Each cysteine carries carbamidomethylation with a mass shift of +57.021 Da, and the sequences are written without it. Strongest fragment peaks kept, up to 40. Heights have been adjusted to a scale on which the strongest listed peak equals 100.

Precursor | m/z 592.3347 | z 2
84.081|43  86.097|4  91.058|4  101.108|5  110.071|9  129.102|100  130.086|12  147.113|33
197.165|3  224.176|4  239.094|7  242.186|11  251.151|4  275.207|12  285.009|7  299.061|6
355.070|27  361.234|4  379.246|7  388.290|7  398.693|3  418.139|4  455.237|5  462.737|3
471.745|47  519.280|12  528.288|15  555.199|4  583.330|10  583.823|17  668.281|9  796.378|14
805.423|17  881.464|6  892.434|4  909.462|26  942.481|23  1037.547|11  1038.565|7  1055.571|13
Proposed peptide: KLHCQELKK - 0.99
Modifications: only the fixed ones
Calculated monoisotopic mass: 1182.6543 Da
Share of listed intensity explained: 89%
Cleavages seen: 6 of 8
Protein match: Guanine nucleotide-binding protein-like 3 (Gnl3, Q8CI11)
Organism: Mus musculus
Residues whose order the peaks leave open: C4-E6
Peak annotations: y1+ +K = 147.11 | y2+ +K = 275.21 | y3+ +L = 388.29 | y6+ +CQE = 805.42 | y7+ +H = 942.48 | y7++ = 471.75 | y8+ +L = 1055.57 | y8++ = 528.29 | b2+ +KL = 242.19 | b3+ +H = 379.25 | b6+ +CQE = 796.38 | b6++ = 398.69 | b7+ +L = 909.46 | b7++ = 455.24 | b8+ +K = 1037.55 | b8++ = 519.28 | y1-H2O+ = 129.10 | y1-NH3+ = 130.09 | y7-H2O++ = 462.74 | b2-H2O+ = 224.18 | b3-H2O+ = 361.23 | b7-NH3+ = 892.43 | a1+ = 101.11 | a7+ = 881.46 | precursor-H2O++ = 583.33 | precursor-NH3++ = 583.82 | int LH = 251.15 | int CQE = 418.14 | int HCQE = 555.20 | K-NH3 immonium = 84.08 | L/I immonium = 86.10 | H immonium = 110.07 | b8+ iso1 = 1038.57

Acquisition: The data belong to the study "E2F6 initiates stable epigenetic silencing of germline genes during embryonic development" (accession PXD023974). The sample is from Mus musculus. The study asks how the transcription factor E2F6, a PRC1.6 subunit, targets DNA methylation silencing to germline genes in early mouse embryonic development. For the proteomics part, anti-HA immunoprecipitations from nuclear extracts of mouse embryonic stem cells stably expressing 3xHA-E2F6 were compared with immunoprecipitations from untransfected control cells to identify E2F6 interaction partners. Anti-HA microbead immunoprecipitation from 1 mg nuclear extract, SDS elution, methanol/ammonium acetate precipitation, trypsin digestion; nanoLC-MS/MS on EASY-nLC 1000 with Q Exactive Plus, 160 min gradient; Mascot/Proline identification, spectral count quantification. Acquisition instrument: Q Exactive Plus.